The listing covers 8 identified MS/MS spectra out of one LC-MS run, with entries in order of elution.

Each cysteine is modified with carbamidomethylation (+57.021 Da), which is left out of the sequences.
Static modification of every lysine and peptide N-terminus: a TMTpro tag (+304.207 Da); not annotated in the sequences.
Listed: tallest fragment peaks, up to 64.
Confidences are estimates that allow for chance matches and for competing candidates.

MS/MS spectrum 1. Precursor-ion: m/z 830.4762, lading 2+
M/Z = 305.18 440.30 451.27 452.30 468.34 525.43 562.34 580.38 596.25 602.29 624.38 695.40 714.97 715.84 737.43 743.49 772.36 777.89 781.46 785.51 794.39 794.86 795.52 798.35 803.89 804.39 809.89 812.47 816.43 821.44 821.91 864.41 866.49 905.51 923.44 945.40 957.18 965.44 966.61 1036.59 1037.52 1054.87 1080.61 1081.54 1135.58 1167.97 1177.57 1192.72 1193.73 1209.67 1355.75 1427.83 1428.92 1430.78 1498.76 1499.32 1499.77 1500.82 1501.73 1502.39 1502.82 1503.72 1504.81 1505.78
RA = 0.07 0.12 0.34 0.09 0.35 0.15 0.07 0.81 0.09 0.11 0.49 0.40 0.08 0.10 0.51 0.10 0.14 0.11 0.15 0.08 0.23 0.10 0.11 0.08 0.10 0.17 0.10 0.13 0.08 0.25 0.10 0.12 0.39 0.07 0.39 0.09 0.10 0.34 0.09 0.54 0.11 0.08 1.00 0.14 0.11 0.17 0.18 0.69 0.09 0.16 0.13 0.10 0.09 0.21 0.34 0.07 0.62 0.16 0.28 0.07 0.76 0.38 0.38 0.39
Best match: YGVIEVDEK
Chance of being right: 99%
Alternatives: none close
Assignments: [(1080.61, "b_7"), (580.38, "y_2"), (1192.72, "y_8"), (1036.59, "y_6"), (737.43, "b_4"), (624.38, "b_3"), (695.40, "y_3"), (923.44, "y_5"), (866.49, "b_5"), (468.34, "b_1"), (451.27, "y_1"), (965.44, "b_6"), (821.44, "p-H2O++"), (794.39, "y_4"), (1209.67, "b_8"), (525.43, "b_2"), (1081.54, "b_7 isotope"), (440.30, "a_1"), (1135.58, "y_7"), (1037.52, "y_6 isotope"), (1193.73, "y_8 isotope"), (966.61, "b_6 isotope"), (452.30, "y_1 isotope"), (905.51, "y_5-H2O"), (562.34, "y_2-H2O")]

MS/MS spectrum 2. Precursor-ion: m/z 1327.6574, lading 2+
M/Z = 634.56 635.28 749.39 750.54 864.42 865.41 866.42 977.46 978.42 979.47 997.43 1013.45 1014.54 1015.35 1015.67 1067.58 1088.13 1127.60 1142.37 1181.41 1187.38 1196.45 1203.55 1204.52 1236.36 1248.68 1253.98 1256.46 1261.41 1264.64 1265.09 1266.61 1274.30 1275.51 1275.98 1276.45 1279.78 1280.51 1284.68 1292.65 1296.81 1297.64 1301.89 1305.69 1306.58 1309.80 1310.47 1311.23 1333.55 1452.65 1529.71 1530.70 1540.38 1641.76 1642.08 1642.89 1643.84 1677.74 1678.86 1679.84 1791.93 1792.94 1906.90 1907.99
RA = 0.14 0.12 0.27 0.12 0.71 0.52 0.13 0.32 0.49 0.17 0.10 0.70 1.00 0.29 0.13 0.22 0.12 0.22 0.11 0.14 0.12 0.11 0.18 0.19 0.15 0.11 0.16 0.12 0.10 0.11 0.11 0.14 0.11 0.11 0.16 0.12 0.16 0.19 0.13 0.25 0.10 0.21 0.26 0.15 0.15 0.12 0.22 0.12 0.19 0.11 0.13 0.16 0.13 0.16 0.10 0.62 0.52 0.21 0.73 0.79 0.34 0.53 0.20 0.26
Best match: DVDDDLPEEPVIPAQAVEGEGR
Chance of being right: 90%
Alternatives: none close
Assignments: [(864.42, "b_5"), (1013.45, "y_10"), (1791.93, "b_14-H2O"), (977.46, "b_6"), (749.39, "b_4"), (1677.74, "y_16"), (1203.55, "b_8"), (1641.76, "b_12"), (1305.69, "y_13-NH3"), (1306.58, "y_13-NH3 isotope"), (750.54, "b_4 isotope")]

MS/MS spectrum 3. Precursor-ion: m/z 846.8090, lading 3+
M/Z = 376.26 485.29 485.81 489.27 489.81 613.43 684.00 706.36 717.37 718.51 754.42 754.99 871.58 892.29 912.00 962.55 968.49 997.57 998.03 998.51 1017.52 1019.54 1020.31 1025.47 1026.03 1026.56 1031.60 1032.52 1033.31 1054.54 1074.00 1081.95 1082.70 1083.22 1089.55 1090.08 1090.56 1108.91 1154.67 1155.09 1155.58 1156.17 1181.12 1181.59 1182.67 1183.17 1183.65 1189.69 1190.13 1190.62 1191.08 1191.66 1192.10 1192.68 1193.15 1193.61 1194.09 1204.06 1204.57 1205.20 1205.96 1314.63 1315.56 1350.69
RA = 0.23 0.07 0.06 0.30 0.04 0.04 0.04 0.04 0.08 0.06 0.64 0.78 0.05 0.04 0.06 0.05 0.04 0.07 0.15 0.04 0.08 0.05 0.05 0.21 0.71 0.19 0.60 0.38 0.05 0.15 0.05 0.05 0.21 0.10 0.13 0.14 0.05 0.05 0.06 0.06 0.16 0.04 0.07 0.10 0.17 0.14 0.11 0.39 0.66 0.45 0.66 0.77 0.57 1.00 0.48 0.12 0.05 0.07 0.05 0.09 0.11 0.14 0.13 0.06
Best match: AIPGLNVVRPADANETAIAWR
Chance of being right: 99%
Alternatives: none close
Assignments: [(1026.03, "y_19++"), (754.42, "b_12++"), (1031.60, "y_9"), (1032.52, "y_9 isotope"), (489.27, "b_2"), (376.26, "b_1"), (1182.67, "b_20++"), (1054.54, "b_18++"), (998.03, "b_17++"), (1090.08, "b_19++"), (1314.63, "y_12"), (1315.56, "y_12 isotope"), (717.37, "y_6"), (1081.95, "y_20++"), (892.29, "y_16++")]

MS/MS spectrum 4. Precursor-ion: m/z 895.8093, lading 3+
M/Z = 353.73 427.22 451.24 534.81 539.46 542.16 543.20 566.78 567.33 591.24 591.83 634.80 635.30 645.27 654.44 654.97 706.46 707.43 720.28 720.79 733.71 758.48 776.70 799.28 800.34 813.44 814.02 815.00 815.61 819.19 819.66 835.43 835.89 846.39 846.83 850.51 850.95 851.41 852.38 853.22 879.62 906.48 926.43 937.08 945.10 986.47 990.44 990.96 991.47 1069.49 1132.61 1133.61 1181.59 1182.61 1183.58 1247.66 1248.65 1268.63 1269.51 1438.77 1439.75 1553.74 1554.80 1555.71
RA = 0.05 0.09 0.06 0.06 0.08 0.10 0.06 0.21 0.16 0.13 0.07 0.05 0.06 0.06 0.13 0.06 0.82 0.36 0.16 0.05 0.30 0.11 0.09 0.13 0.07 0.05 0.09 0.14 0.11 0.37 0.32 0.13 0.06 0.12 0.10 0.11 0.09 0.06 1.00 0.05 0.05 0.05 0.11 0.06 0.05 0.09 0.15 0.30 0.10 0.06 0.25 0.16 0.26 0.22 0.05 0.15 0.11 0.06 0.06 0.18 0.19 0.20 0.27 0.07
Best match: YGLTEEAISGLDPEAEPSAK
Chance of being right: 90%
Alternatives: none close
Assignments: [(706.46, "y_4"), (707.43, "y_4 isotope"), (990.96, "b_16++"), (1181.59, "b_8"), (1132.61, "y_8"), (1182.61, "b_8 isotope"), (566.78, "y_8++"), (1553.74, "b_12"), (1439.75, "b_11 isotope"), (1438.77, "b_11"), (1133.61, "y_8 isotope"), (720.28, "b_11++"), (1247.66, "y_9"), (654.44, "b_10-H2O++"), (835.43, "y_5"), (850.51, "b_5-H2O"), (926.43, "b_15++"), (1248.65, "y_9 isotope"), (534.81, "b_7++"), (451.24, "y_1"), (835.89, "y_14-H2O++"), (1268.63, "b_9"), (1269.51, "b_9 isotope"), (353.73, "y_4++"), (906.48, "y_6"), (634.80, "b_9++")]

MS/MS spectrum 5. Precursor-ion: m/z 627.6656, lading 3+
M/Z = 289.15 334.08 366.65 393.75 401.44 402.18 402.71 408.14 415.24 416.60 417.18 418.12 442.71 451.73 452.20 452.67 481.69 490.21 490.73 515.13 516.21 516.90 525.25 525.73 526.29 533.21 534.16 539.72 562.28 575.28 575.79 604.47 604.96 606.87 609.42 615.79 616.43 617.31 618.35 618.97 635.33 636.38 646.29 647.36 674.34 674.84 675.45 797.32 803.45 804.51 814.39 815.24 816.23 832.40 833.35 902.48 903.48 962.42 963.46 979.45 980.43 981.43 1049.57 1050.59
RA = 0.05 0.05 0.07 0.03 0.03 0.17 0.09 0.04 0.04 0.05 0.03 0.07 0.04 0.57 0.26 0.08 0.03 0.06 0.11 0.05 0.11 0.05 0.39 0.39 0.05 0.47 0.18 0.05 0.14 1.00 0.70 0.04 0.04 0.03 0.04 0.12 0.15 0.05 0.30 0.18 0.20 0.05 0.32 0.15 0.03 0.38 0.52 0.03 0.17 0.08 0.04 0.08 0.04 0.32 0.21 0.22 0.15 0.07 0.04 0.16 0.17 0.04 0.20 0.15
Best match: ATGTPAVFWLDENR
Chance of being right: 99%
Alternatives: none close
Assignments: [(575.28, "y_9++"), (451.73, "b_7++"), (533.21, "y_4"), (525.73, "b_8++"), (646.29, "y_5"), (832.40, "y_6"), (618.35, "b_9++"), (902.48, "b_7"), (833.35, "y_6 isotope"), (1049.57, "b_8"), (635.33, "b_4"), (534.16, "y_4 isotope"), (402.18, "b_6++"), (803.45, "b_6"), (979.45, "y_7"), (1050.59, "b_8 isotope"), (647.36, "y_5 isotope"), (903.48, "b_7 isotope"), (490.73, "y_7++"), (804.51, "b_6 isotope"), (418.12, "y_3"), (962.42, "y_7-NH3"), (636.38, "b_4 isotope"), (539.72, "y_8++"), (289.15, "y_2"), (963.46, "y_7-NH3 isotope"), (442.71, "b_7-H2O++"), (814.39, "y_6-H2O"), (674.34, "y_11++")]

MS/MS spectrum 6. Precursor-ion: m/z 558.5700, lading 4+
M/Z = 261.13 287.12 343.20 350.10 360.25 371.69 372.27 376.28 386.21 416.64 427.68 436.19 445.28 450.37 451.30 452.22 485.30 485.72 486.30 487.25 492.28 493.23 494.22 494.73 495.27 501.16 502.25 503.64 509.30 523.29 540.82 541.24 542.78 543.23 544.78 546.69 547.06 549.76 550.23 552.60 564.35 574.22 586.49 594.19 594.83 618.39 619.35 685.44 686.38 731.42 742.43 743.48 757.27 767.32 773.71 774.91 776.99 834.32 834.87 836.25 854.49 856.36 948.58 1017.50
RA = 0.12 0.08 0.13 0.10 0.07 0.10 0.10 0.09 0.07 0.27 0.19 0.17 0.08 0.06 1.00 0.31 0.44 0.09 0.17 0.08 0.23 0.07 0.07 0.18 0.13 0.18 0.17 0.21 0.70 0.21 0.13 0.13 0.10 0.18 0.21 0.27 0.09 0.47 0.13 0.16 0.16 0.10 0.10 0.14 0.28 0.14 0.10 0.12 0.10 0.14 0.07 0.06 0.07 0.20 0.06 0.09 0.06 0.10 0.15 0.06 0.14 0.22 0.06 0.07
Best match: APLVGGDGIYSADFIK
Chance of being right: 90%
Alternatives: none close
Assignments: [(451.30, "y_1"), (452.22, "y_1 isotope"), (564.35, "y_2"), (685.44, "b_4"), (542.78, "b_9++"), (586.49, "b_3"), (376.28, "b_1"), (445.28, "a_2"), (742.43, "b_5")]

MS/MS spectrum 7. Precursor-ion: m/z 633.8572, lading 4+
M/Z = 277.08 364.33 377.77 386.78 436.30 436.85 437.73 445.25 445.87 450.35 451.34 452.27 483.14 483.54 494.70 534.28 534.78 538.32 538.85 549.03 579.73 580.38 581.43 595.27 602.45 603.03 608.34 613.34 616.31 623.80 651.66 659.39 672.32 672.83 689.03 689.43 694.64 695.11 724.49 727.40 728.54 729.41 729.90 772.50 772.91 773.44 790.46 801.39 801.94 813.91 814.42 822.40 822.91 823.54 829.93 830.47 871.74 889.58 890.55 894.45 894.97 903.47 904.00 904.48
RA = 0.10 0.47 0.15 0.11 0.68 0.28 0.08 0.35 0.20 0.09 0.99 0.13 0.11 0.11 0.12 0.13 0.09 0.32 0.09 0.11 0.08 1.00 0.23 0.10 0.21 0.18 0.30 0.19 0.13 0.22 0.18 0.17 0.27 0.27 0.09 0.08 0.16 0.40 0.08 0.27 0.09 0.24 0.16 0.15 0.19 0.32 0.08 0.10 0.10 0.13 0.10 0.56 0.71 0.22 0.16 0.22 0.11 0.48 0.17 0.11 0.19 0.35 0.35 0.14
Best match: VVVSTVWNGAGGIGGFFEK
Chance of being right: 99%
Alternatives: none close
Assignments: [(580.38, "y_2"), (451.34, "y_1"), (822.91, "y_13++"), (889.58, "b_6"), (364.33, "y_3++"), (903.47, "b_16++"), (773.44, "b_13++"), (608.34, "y_9++"), (672.32, "y_11++"), (727.40, "y_3"), (729.41, "y_12++"), (581.43, "y_2 isotope"), (623.80, "b_9++"), (602.45, "b_3"), (890.55, "b_6 isotope"), (659.39, "b_10++"), (829.93, "b_15++"), (772.50, "b_5-H2O"), (452.27, "y_1 isotope"), (801.39, "b_14++"), (728.54, "y_3 isotope"), (689.43, "b_4"), (790.46, "b_5"), (579.73, "y_8++")]

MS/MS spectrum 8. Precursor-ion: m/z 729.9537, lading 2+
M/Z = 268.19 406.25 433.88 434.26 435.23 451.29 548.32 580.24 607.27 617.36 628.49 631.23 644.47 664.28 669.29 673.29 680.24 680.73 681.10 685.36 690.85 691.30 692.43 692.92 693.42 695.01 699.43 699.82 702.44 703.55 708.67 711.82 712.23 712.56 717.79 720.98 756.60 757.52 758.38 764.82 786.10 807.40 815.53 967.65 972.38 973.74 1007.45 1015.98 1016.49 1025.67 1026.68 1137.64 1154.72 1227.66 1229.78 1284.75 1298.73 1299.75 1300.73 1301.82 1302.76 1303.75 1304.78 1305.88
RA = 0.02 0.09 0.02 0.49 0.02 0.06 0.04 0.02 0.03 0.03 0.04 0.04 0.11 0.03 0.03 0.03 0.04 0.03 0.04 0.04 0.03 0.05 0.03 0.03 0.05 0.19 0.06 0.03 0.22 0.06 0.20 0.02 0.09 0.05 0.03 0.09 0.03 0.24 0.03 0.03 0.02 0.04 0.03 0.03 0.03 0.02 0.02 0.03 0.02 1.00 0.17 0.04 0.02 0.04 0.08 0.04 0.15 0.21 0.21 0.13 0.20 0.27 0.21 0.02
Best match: EPLIPLGLFR
Chance of being right: 99%
Alternatives: none close
Assignments: [(1025.67, "y_9"), (434.26, "b_1"), (757.52, "b_4"), (702.44, "y_6"), (1026.68, "y_9 isotope"), (644.47, "b_3"), (720.98, "p-H2O++"), (406.25, "a_1"), (703.55, "y_6 isotope"), (1284.75, "b_9"), (685.36, "y_6-NH3"), (1137.64, "b_8"), (758.38, "b_4 isotope"), (815.53, "y_7"), (967.65, "b_6")]

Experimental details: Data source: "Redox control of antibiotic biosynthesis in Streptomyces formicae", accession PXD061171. Source organism: Streptomyces formicae. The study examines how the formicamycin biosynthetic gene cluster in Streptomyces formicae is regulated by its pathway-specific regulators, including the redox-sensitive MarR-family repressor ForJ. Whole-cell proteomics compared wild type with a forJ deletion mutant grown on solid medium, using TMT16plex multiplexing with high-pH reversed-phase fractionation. Conditions of this sample: material: whole-cell biomass; medium: SFM agar; time: 5 days growth. Digestion enzyme: trypsin. Instrument: Orbitrap Eclipse, CID. The fragment scans are low resolution (about ±0.5 m/z).